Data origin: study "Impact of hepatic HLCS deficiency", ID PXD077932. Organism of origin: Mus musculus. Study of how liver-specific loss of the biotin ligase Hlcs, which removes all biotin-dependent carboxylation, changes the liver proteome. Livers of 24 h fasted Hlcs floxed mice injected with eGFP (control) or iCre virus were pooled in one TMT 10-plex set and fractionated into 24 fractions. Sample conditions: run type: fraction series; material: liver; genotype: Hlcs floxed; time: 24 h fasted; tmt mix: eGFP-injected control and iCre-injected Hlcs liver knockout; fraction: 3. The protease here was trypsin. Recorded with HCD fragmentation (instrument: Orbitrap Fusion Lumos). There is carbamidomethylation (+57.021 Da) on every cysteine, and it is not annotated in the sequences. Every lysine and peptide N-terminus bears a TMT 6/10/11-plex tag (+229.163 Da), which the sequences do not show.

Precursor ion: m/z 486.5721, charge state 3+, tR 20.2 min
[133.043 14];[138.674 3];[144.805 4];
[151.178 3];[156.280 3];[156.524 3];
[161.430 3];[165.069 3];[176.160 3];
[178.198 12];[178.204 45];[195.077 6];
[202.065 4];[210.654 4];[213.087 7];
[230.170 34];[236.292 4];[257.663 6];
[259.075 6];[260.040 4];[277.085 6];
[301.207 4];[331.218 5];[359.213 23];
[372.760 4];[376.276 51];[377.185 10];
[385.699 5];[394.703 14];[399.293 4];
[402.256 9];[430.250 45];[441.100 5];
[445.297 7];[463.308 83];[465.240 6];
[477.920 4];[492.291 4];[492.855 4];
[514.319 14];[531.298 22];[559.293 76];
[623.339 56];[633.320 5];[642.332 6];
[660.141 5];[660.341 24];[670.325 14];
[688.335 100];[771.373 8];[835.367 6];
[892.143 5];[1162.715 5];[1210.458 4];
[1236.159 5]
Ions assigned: 376.276 is y1, 463.308 is y2, 623.339 is y3, 359.213 is b1, 430.250 is b2, 559.293 is b3, 688.335 is b4, 835.367 is b5, 445.297 is y2-H2O, 670.325 is b4-H2O, 771.373 is b5-CH4SO, 331.218 is a1, 402.256 is a2, 531.298 is a3, 660.341 is a4, 465.240 is precursor-CH4SO^3+, 259.075 is internal-EM(+15.99)-H2O, 277.085 is internal-EM(+15.99), 133.043 is C(cam) immonium, 230.170 is whole tag
Best candidate: EAEEM(+15.99)CSK
Match confidence: almost certain
PTMs: oxidation on M5
Chemical formula: C53[13C]8H102N12[15N]2O22S2
Mass error: +0.1 ppm
Explained intensity: 72%
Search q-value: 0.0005
Organism: Mus musculus
Neutral mass: 1456.694 Da